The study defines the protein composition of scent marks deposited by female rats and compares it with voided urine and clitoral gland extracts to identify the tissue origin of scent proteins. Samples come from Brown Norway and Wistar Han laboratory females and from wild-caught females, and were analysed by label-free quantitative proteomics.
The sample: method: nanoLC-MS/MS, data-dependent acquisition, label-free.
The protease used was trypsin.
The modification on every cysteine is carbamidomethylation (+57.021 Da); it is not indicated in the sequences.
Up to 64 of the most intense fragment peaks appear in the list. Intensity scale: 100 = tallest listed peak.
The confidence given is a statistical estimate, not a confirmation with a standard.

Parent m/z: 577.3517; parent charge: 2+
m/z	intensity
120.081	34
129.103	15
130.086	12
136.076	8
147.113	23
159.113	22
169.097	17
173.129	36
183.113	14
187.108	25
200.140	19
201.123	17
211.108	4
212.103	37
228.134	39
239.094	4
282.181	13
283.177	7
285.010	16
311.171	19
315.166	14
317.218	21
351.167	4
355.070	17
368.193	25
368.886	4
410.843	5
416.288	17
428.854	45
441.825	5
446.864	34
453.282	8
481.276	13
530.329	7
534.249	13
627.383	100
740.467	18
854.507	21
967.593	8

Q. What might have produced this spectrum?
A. VSLNLPNVGIK - confident

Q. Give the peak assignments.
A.
m/z 129.103: y_1-H2O
m/z 130.086: y_1-NH3
m/z 147.113: y_1
m/z 159.113: a_2
m/z 169.097: b_2-H2O
m/z 187.108: b_2
m/z 282.181: b_3-H2O
m/z 311.171: int PNV
m/z 315.166: int SLN
m/z 317.218: y_3
m/z 368.193: int PNVG
m/z 416.288: y_4
m/z 481.276: int PNVGI
m/z 530.329: y_5
m/z 627.383: y_6
m/z 740.467: y_7
m/z 854.507: y_8
m/z 967.593: y_9